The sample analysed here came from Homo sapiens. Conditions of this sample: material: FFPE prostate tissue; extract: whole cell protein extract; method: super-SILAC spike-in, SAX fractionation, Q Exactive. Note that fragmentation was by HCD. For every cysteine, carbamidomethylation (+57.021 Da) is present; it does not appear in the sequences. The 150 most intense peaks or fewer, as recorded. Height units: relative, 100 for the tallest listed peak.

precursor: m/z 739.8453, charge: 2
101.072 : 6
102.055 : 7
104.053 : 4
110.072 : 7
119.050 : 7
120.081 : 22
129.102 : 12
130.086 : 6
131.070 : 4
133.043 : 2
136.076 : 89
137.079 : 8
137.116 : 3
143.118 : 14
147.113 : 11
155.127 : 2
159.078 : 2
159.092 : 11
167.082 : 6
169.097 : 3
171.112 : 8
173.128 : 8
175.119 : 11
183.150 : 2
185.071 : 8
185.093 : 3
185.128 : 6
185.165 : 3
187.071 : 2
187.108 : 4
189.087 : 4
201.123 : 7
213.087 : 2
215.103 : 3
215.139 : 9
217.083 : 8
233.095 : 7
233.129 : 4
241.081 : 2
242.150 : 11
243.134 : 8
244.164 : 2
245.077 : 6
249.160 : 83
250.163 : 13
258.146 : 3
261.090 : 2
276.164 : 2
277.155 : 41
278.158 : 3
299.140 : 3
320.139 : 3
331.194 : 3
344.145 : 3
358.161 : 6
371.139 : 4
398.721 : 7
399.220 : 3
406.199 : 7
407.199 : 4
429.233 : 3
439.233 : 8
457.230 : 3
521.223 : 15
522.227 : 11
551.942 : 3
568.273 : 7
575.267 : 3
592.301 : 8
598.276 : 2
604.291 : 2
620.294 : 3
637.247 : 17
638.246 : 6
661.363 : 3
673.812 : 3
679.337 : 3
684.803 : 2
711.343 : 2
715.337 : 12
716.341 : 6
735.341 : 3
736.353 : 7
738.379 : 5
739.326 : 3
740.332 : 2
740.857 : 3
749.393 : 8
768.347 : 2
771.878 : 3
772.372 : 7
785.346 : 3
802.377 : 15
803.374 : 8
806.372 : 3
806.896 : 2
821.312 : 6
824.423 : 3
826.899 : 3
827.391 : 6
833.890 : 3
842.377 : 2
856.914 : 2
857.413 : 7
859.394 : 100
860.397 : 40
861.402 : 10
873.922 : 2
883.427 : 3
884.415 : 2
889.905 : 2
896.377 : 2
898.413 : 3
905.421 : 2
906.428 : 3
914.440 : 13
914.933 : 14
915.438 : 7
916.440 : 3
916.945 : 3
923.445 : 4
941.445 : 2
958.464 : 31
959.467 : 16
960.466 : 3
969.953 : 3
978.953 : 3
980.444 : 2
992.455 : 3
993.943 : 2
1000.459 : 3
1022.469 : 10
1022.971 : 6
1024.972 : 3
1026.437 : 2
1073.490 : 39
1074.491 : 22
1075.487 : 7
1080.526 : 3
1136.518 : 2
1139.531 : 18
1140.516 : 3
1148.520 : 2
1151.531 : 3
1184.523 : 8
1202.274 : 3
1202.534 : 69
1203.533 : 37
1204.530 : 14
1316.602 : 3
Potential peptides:
#1 YLEDVGSFEYTR: 0.99
Modified residues: none
Molecular formula: C67H95N15O23
Theoretical neutral mass: 1477.6725 Da
Bonds covered: 10 of 11
Source protein: Geranylgeranyl pyrophosphate synthase (GGPS1, O95749)
Location: 250-261
Organism: Homo sapiens
Order not fixed by the main ion series: Y1-L2
Peak annotations:
* 102.055 = imm(E)
* 120.081 = imm(F)
* 136.076 = imm(Y)
* 137.079 = imm(Y)+i
* 175.119 = y1
* 187.108 = int. DV-CO
* 215.103 = int. DV
* 215.139 = int. LE-CO
* 217.083 = int. ED-CO
* 243.134 = int. LE
* 245.077 = int. ED
* 249.160 = a2
* 250.163 = a2+i
* 276.164 = y2
* 277.155 = b2
* 278.158 = b2+i
* 344.145 = int. EDV
* 358.161 = int. LED
* 406.199 = b3
* 407.199 = b3+i
* 439.233 = y3
* 457.230 = int. LEDV
* 521.223 = b4
* 522.227 = b4+i
* 568.273 = y4
* 592.301 = a5
* 620.294 = b5
* 715.337 = y5
* 716.341 = y5+i
* 785.346 = y6-NH3
* 802.377 = y6
* 803.374 = y6+i
* 842.377 = y7-NH3
* 859.394 = y7
* 860.397 = y7+i
* 861.402 = y7+2i
* 941.445 = y8-NH3
* 958.464 = y8
* 959.467 = y8+i
* 960.466 = y8+2i
* 1073.490 = y9
* 1074.491 = y9+i
* 1075.487 = y9+2i
* 1184.523 = y10-H2O
* 1202.534 = y10
* 1203.533 = y10+i
* 1204.530 = y10+2i